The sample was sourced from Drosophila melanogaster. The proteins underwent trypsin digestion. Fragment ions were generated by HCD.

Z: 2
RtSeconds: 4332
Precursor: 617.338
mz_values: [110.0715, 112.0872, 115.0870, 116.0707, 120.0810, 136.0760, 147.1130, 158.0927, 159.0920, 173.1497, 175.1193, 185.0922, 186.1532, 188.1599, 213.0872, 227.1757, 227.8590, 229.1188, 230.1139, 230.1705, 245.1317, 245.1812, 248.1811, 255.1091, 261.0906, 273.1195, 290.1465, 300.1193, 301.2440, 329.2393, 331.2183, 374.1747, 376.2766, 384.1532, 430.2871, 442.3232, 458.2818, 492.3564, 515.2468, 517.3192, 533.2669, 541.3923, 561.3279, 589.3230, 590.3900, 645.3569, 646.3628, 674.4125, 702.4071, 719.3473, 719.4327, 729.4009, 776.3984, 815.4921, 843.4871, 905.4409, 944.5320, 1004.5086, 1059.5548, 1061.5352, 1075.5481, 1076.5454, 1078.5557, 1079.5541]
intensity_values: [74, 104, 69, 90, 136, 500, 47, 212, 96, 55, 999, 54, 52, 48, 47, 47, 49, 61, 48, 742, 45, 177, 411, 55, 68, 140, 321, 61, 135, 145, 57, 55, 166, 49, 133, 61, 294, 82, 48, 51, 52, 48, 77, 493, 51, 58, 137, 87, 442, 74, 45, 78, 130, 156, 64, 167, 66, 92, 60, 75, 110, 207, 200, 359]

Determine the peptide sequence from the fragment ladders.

The precursor sits at m/z 617.338 with charge 2+, so the neutral mass is 1232.661 Da.

y ions in order from the C-terminus, measured from water plus a proton (19.018):
y1 175.1193: +156.1015 = R
y2 290.1465: +115.0272 = D
y? 645.3569: +355.2104 = an unresolved gap
y? 776.3984: +131.0415 = M
y? 905.4409: +129.0425 = E
Intact peptide (MH+) less the final y ion: 328.23 = V with the terminal +229.16

b-ion ladder, read starting at the N-terminus, from a single proton (1.007):
b1 329.2393: +328.2320 = V with the terminal +229.16
b2 458.2818: +129.0425 = E
b3 589.3230: +131.0412 = M
b4 702.4071: +113.0841 = L/I
b5 815.4921: +113.0850 = L/I
b6 944.5320: +129.0399 = E
b7 1059.5548: +115.0228 = D
The whole peptide (MH+ - H2O) lies 156.10 above the last b ion, matching R

Sequence matched: [TMT6plex]-VEMLLEDR (theoretical mass 1232.664 Da). The ladders do not distinguish L from I.

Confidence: 99%
Peak annotations: 112.09 imm. R-NH3, 158.09 y1-NH3, 175.12 y1, 227.18 internal LL, 230.17 whole tag, 245.13 internal ML, 261.09 internal EM, 273.12 y2-NH3, 290.15 y2, 301.24 a1, 329.24 b1, 374.17 internal EML, 430.29 a2, 458.28 b2, 515.25 y4-NH3, 561.33 a3, 589.32 b3, 645.36 y5, 674.41 a4, 702.41 b4, 776.40 y6, 815.49 b5, 905.44 y7, 944.53 b6, 1059.55 b7